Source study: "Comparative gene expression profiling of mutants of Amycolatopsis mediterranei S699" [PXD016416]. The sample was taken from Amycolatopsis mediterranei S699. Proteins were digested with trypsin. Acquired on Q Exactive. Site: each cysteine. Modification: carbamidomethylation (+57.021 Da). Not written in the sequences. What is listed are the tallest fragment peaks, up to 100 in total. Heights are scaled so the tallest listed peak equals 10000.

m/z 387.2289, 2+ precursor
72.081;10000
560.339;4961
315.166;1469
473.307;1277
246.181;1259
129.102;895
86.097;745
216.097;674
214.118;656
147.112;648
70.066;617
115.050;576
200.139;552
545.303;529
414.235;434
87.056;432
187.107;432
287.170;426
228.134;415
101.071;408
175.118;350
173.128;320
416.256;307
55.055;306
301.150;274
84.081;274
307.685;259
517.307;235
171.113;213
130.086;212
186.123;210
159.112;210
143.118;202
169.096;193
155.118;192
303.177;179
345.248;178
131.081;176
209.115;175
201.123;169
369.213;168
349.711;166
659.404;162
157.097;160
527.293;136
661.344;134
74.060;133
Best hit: GGVSGAVVK [99%]
Modified residues: none
Formula: C33H60N10O11
Calculated mass: 772.4443 Da
Explained intensity: 79%
Bonds covered: 6 of 8
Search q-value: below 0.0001
Protein match: Uncharacterized protein (RAM_00165, A0A9R0NQ29)
Protein positions: 34-42
Organism: Amycolatopsis mediterranei
Precursor neutral mass: 772.443 Da
Order taken from the database: G5-A6
Peaks accounted for:
immonium V	72.081
y6	560.339
VSGA internal	315.166
y5	473.307
y2	246.181
y1-18	129.102
SGA internal	216.097
b3	214.118
y1	147.112
b2	115.050
a2	87.056
VS internal	187.107
GAV internal	228.134
b4	301.150
immonium K-17	84.081
AV internal	171.113
y1-17	130.086
a3	186.123
VS-28 internal	159.112
AV-28 internal	143.118
VS-18 internal	169.096
y3	345.248
y8-18^2	349.711
y7	659.404
GV internal	157.097